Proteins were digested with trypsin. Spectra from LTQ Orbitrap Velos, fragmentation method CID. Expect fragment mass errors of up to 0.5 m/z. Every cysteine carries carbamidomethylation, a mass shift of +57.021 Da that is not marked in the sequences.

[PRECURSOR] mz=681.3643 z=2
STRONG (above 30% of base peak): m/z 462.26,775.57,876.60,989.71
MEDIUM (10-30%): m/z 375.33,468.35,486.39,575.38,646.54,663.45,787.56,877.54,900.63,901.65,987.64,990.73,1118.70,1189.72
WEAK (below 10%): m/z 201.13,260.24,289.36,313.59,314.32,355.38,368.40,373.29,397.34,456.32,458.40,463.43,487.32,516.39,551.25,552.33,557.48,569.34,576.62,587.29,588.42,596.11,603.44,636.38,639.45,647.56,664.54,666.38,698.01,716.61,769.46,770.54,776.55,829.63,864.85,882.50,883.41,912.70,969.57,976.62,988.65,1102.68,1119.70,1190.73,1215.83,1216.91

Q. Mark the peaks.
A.
  260.24 y2 +LK
  375.33 y3 +D
  462.26 y4 +S
  575.38 y5 +I
  646.54 y6 +A
  775.57 y7 +E
  876.60 y8 +T
  989.71 y9 +I
  1118.70 y10 +E
  1189.72 y11 +A
  373.29 b4
  486.39 b5 +I
  587.29 b6 +T
  716.61 b7 +E
  787.56 b8 +A
  900.63 b9 +I
  987.64 b10 +S
  1102.68 b11 +D
  1215.83 b12 +L
  557.48 y5-H2O
  355.38 b4-H2O
  468.35 b5-H2O
  569.34 b6-H2O
  769.46 b8-H2O
  882.50 b9-H2O
  969.57 b10-H2O
  458.40 a5
  463.43 y4 13C
  487.32 b5 13C
  647.56 y6 13C
  770.54 b8-H2O 13C
  776.55 y7 13C
  877.54 y8 13C
  883.41 b9-H2O 13C
  988.65 b10 13C
  990.73 y9 13C
  1119.70 y10 13C
  1190.73 y11 13C

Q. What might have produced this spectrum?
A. TAAEITEAISDLK (prob. 0.99)

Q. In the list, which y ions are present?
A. y2, y3, y4, y5, y6, y7, y8, y9, y10 and y11.

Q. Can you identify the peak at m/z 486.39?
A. Ion: b5. m/z: 486.39. Corresponds to the first 5 residues (TAAEI), charge 1+.